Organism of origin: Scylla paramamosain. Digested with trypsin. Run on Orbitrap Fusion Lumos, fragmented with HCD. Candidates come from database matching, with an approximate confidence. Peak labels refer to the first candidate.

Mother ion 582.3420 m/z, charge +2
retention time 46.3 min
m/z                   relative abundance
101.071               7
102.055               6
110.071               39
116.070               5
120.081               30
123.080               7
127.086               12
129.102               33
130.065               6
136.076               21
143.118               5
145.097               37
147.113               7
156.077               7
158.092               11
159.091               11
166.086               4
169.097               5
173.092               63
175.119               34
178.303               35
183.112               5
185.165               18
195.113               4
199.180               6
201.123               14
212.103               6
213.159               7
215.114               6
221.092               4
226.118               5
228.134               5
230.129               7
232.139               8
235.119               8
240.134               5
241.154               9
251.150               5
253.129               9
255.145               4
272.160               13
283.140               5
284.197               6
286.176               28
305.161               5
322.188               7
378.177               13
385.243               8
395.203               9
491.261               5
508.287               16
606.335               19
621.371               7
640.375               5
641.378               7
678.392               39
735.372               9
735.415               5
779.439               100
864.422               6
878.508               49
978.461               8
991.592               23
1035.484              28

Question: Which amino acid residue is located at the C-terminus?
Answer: The residue is arginine (R).

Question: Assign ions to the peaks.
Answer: 175.12 (y1 +R), 232.14 (y2 +G), 395.20 (y3 +Y), 508.29 (y4 +L), 621.37 (y5 +I), 678.39 (y6 +G), 779.44 (y7 +T), 878.51 (y8 +V), 991.59 (y9 +L), 173.09 (b2 +TA), 286.18 (b3 +L), 385.24 (b4 +V), 158.09 (y1-NH3), 215.11 (y2-NH3), 378.18 (y3-NH3), 491.26 (y4-NH3), 145.10 (a2), 183.11 (int VT-H2O), 185.17 (int LV-CO), 201.12 (int VT), 213.16 (int LV), 221.09 (int YG), 272.16 (int TGI), 284.20 (int ALV), 136.08 (immonium Y)

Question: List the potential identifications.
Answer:
1) TALVTGILYGR	99%

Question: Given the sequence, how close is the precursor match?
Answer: Using the theoretical m/z of 582.3428, one obtains an error of -1.3 ppm.